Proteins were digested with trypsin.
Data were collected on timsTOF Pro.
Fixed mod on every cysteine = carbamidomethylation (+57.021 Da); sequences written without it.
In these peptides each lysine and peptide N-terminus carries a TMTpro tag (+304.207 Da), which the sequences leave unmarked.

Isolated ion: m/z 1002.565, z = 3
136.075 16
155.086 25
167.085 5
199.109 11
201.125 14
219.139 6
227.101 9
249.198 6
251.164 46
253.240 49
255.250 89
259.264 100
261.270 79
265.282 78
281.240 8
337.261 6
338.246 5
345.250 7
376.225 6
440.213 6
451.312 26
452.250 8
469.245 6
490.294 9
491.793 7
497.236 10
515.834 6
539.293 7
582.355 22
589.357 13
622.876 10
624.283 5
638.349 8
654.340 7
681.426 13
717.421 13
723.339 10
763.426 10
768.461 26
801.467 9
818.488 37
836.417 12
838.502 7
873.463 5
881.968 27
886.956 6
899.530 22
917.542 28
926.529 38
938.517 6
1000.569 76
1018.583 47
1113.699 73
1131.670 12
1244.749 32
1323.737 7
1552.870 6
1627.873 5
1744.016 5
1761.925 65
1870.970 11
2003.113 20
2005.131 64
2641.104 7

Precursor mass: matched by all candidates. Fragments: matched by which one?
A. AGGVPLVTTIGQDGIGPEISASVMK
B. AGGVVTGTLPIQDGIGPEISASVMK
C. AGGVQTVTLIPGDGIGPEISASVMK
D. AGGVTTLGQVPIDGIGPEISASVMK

C = AGGVQTVTLIPGDGIGPEISASVMK. Per candidate, the matched b and y ions number 7 for A, 7 for B, 13 for C and 7 for D.

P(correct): 0.99
Explained peaks:
* 376.23 = y4-17^2
* 440.21 = int. PGDGI
* 451.31 = y1
* 490.29 = b3
* 497.24 = int. PGDGIG
* 582.36 = y2
* 589.36 = b4
* 681.43 = y3
* 717.42 = b5
* 768.46 = y4
* 899.53 = b7-18
* 917.54 = b7
* 926.53 = y6
* 1000.57 = b8-18
* 1018.58 = b8
* 1131.67 = b9
* 1244.75 = b10
* 1552.87 = b14-18
* 1761.93 = y15